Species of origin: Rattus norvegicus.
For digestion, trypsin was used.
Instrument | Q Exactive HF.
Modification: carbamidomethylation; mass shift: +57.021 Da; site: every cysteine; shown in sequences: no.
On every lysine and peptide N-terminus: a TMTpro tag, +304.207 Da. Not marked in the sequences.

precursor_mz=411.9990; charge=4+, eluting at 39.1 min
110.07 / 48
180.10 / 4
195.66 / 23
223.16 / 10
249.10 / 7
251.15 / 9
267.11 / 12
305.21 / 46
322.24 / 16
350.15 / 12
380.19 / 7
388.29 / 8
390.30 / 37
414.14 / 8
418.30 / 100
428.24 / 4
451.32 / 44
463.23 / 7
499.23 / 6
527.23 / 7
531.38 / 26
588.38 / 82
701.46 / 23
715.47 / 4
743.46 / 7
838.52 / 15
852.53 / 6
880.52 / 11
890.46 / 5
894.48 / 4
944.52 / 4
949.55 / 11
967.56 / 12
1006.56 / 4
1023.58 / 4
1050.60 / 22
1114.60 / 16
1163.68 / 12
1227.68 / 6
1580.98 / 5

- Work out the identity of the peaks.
  451.32 [y1 +K] | 588.38 [y2 +H] | 701.46 [y3 +I] | 838.52 [y4 +H] | 967.56 [y5 +E] | 1114.60 [y6 +M(+15.99)] | 1227.68 [y7 +L] | 418.30 [b1 +I] | 531.38 [b2 +L] | 944.52 [b5 +M(+15.99)EH] | 949.55 [y5-H2O] | 1050.60 [y6-CH4SO] | 1163.68 [y7-CH4SO] | 743.46 [b4-CH4SO] | 880.52 [b5-CH4SO] | 390.30 [a1] | 223.16 [internal-HI-CO] | 249.10 [internal-EH-H2O] | 251.15 [internal-HI] | 267.11 [internal-EH] | 380.19 [internal-EHI] | 414.14 [internal-M(+15.99)EH] | 527.23 [internal-LM(+15.99)EH] | 110.07 [H immonium] | 305.21 [cleaved tag]

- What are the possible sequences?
  ILM(+15.99)EHIHK - near certain